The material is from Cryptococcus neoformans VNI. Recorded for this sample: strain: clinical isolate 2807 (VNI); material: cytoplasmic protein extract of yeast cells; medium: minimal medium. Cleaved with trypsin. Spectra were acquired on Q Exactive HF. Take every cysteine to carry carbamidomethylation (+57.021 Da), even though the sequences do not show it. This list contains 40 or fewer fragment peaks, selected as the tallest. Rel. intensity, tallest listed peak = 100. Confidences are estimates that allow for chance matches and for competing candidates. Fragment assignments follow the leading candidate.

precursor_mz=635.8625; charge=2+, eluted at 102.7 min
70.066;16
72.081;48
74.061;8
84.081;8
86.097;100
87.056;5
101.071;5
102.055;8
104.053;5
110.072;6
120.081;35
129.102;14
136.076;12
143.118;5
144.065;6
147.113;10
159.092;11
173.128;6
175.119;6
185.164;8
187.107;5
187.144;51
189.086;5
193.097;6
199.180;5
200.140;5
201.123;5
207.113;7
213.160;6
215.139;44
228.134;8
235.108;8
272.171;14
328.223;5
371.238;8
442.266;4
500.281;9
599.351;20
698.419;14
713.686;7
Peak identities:
70.066 Imm-P
72.081 Imm-V
74.061 a1
86.097 Imm-L/I
87.056 Imm-N
102.055 Imm-E
104.053 Imm-M
175.119 y1
187.144 a2
200.140 int(LN-CO)
215.139 b2
228.134 int(LN)
272.171 y2
328.223 b3
371.238 y3
442.266 b4
500.281 y4
599.351 y5
698.419 y6
Candidate sequences:
1. TILNMVVEVPR (99%)
Formula: C56H99N15O16S
Calculated mass: 1269.7115 Da
Matched intensity: 68%
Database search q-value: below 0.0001
Species: Cryptococcus neoformans
Precursor neutral mass: 1269.710 Da